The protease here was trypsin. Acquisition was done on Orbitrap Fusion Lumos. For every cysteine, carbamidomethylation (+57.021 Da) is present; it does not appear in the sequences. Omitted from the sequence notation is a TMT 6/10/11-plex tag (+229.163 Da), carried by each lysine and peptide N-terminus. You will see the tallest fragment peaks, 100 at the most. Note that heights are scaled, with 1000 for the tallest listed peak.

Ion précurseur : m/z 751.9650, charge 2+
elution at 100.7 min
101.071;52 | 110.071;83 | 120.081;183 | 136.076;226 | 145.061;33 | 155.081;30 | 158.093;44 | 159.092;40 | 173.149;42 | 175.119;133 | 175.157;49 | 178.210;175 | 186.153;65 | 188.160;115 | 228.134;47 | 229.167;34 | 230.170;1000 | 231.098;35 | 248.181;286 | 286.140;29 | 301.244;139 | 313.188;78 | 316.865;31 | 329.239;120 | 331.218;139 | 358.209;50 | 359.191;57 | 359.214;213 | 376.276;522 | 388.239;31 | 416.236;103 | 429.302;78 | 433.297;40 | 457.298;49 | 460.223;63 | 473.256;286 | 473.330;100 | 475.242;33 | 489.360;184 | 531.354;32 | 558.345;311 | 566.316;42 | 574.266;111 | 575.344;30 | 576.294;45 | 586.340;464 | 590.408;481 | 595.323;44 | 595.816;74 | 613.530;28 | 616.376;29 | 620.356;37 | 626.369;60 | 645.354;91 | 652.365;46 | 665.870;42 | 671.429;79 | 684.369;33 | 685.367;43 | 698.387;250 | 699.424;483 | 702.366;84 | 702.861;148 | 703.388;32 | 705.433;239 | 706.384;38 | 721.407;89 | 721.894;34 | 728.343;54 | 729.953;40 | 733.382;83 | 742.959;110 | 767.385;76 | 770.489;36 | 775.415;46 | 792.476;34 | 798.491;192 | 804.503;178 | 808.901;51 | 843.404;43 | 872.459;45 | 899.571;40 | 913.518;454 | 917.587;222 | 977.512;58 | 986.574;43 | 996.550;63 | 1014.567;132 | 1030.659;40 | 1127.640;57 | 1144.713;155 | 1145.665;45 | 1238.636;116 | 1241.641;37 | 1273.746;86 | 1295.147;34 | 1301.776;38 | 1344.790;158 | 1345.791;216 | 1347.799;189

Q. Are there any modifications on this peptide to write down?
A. None to report.

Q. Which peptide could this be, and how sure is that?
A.
- EGGILVDTLK | 0.99

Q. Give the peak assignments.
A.
mz,ion
228.134,int(GGI)
230.170,whole tag
331.218,a_1
359.214,b_1
376.276,y_1
388.239,a_2
416.236,b_2
473.256,b_3
489.360,y_2
558.345,a_4
586.340,b_4
590.408,y_3
671.429,a_5
699.424,b_5
705.433,y_4
742.959,precursor-H2O²⁺
798.491,b_6
804.503,y_5
899.571,y_6-H2O
913.518,b_7
917.587,y_6
986.574,a_8
996.550,b_8-H2O
1014.567,b_8
1144.713,y_9